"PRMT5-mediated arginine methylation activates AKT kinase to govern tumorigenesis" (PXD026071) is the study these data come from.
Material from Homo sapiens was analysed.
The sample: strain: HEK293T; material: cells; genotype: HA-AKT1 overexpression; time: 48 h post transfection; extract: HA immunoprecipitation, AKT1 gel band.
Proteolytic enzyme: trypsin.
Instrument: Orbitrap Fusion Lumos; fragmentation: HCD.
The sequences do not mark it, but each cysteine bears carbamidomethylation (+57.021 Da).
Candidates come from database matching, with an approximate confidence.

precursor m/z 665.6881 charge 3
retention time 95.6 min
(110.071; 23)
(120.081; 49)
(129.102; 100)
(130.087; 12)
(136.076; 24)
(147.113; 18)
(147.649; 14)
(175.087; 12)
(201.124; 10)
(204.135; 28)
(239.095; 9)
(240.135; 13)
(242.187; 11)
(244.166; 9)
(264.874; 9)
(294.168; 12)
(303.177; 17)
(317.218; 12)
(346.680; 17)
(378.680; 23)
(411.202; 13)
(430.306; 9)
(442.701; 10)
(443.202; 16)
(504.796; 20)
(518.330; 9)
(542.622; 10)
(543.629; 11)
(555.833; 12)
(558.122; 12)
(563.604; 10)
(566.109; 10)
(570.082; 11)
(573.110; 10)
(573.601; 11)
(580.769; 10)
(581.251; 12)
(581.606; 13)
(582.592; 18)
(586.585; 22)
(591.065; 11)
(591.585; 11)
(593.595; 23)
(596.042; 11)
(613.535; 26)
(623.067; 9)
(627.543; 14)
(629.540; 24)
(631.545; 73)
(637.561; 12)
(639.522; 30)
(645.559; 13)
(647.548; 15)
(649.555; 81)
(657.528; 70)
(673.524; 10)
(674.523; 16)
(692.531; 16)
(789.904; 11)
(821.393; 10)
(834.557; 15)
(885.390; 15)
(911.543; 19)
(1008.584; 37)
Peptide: HRVTM(ox)N(deam)EFEYLKLLGK (0.95)
Backbone bonds with an ion: 8 of 15
Protein match: RAC-alpha serine/threonine-protein kinase (AKT1, P31749)
Residues: 143-158
Species: Homo sapiens
Observed mass: 1994.042 Da
Residues the ladder does not order: H1-R2, V3-N6, F8-E9, Y10-K12
Identified fragments:
* 147.113 = y1
* 204.135 = y2
* 317.218 = y3
* 430.306 = y4
* 834.557 = y7
* 555.833 = y9^2+
* 294.168 = b2
* 378.680 = b6^2+
* 885.390 = b7
* 443.202 = b7^2+
* 581.251 = b9^2+
* 129.102 = y1-H2O
* 130.087 = y1-NH3
* 821.393 = b7-CH4SO
* 110.071 = immonium H
* 120.081 = immonium F
* 136.076 = immonium Y